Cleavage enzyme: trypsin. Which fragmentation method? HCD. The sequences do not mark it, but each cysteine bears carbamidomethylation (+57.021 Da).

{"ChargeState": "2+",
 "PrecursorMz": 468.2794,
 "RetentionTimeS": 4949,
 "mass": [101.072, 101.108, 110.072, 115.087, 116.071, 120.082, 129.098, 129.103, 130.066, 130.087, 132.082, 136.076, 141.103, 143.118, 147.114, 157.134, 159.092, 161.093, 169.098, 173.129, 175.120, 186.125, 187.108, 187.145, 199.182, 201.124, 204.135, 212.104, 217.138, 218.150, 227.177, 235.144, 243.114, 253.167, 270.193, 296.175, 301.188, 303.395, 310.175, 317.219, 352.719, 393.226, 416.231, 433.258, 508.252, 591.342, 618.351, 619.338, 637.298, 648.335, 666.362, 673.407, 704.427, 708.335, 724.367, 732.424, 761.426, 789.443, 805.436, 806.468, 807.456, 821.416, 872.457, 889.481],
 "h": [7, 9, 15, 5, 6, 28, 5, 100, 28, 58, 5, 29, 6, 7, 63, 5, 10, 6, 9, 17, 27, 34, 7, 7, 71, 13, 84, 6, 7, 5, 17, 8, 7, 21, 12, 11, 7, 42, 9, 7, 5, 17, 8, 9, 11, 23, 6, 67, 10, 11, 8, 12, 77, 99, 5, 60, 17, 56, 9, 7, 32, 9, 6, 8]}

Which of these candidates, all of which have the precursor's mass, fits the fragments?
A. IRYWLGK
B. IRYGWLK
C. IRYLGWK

Option A: IRYWLGK. b and y ions matched in the spectrum: 10 for A, 5 for B and 5 for C.

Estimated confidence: high
Peak annotations: imm K at 101.108, y1-H2O at 129.103, y1-NH3 at 130.087, imm Y at 136.076, y1 at 147.114, imm W at 159.092, y2-H2O at 186.125, y2-NH3 at 187.108, y2 at 204.135, b2-NH3 at 253.167, b2 at 270.193, b4++ at 310.175, y3 at 317.219, b3-NH3 at 416.231, b3 at 433.258, a4 at 591.342, b4 at 619.338, y5 at 666.362, a5 at 704.427, b5 at 732.424, b6 at 789.443, y6-NH3 at 805.436